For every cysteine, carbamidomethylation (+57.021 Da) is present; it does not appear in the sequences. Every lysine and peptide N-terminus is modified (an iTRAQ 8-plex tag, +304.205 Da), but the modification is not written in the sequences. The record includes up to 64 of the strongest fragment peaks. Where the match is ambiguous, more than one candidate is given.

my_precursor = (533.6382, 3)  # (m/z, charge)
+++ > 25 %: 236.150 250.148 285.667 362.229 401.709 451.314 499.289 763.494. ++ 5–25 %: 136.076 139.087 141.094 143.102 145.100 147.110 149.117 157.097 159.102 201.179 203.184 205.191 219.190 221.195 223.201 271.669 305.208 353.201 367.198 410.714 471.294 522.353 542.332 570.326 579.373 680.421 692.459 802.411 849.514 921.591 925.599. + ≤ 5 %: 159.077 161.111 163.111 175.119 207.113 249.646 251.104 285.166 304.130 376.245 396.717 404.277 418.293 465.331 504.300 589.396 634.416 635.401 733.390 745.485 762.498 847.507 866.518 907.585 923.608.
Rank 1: GHAYSVTGAK (confidence 99%)
Modified residues: only the fixed ones
Elemental formula: C57[13C]14H115N19[15N]2O20
Intensity explained: 55%
Backbone bonds with an ion: 9 of 9
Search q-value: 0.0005
Residues the ladder does not order: none
Identified fragments:
250.148 → b2^2+
285.667 → b3^2+
362.229 → b1
401.709 → b5-H2O^2+
499.289 → b2
451.314 → y1
136.076 → immonium Y
570.326 → b3
579.373 → y3
680.421 → y4
367.198 → b4^2+
410.714 → b5^2+
471.294 → a2
522.353 → y2
802.411 → b5-H2O
542.332 → a3
733.390 → b4
159.077 → int TG
866.518 → y6

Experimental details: The sample analysed here came from Sus scrofa domesticus. The sample: run type: fraction series; strain: Duroc x Landrace x Large White crossbred; material: longissimus dorsi skeletal muscle; multiplexed diets: control (1.31% lysine), lysine deficiency (0.83% lysine), lysine rescue, pooled reference; fraction: 14. Protease for the digest: trypsin. Note that the data were acquired on Orbitrap Fusion with HCD fragmentation.